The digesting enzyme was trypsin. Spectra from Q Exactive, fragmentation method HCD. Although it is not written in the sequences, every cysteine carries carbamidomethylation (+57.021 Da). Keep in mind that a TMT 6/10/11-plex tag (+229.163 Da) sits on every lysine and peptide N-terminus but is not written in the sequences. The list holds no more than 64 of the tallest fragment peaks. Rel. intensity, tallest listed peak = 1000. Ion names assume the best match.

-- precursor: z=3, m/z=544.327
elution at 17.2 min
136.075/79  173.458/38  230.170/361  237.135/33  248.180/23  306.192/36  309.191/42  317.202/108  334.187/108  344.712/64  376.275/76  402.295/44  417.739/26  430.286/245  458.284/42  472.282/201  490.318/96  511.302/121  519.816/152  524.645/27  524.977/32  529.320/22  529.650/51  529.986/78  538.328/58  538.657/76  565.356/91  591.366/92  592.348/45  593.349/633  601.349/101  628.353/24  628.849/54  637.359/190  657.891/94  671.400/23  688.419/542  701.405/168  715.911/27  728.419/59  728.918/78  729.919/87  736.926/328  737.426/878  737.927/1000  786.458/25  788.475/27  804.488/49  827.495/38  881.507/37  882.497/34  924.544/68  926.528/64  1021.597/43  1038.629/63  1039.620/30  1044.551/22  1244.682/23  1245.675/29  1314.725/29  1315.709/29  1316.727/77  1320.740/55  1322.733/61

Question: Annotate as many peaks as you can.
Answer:
376.275: y1
490.318: y2
591.366: y3
688.419: y4
344.712: y4(2+)
1038.629: y7
519.816: y7(2+)
601.349: y8(2+)
657.891: y9(2+)
317.202: b1
430.286: b2
593.349: b3
472.282: b6(2+)
628.353: b9(2+)
827.495: y5-NH3
924.544: y6-NH3
1021.597: y7-NH3
511.302: y7-NH3(2+)
592.348: y8-H2O(2+)
926.528: b6-NH3
402.295: a2
565.356: a3
538.328: p-H2O(3+)
538.657: p-NH3(3+)
136.075: imm Y
230.170: whole tag

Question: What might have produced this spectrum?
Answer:
1) SLYPPRPTNK [0.99]